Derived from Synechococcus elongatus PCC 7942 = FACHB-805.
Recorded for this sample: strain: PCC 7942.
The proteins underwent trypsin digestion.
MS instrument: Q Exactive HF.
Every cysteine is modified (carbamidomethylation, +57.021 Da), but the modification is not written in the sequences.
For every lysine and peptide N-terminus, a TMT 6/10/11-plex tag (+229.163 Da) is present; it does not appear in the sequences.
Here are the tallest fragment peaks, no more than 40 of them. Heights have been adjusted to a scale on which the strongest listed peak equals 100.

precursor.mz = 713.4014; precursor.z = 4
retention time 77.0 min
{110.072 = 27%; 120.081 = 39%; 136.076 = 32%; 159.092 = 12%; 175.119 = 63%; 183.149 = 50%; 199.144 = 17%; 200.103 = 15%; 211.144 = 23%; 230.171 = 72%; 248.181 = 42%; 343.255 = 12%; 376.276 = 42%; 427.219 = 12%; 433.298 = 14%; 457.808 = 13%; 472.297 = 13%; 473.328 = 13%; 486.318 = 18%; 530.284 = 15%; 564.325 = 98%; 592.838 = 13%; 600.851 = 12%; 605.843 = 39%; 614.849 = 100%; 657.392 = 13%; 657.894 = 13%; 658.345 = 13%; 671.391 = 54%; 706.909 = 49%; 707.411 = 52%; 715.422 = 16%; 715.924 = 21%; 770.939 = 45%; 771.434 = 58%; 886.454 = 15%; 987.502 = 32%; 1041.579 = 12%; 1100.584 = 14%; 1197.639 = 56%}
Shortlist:
* RPVLGPYDTIAQLPLTDLQAFHR	firm, 99%
Modifications: only the fixed ones | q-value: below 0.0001 | Residues the ladder does not order: R1-D8, A20-H22
Fragment annotation:
  175.119 y1
  530.284 y4
  658.345 y5
  771.434 y6
  886.454 y7
  987.502 y8
  1100.584 y9
  1197.639 y10
  564.325 b8++
  614.849 b9++
  671.391 b10++
  706.909 b11++
  770.939 b12++
  605.843 b9-H2O++
  183.149 LP-CO internal
  200.103 AQ internal
  211.144 LP internal
  427.219 PLTD internal
  110.072 immonium H
  120.081 immonium F
  136.076 immonium Y
  230.171 cleaved tag
  707.411 b11++ M+1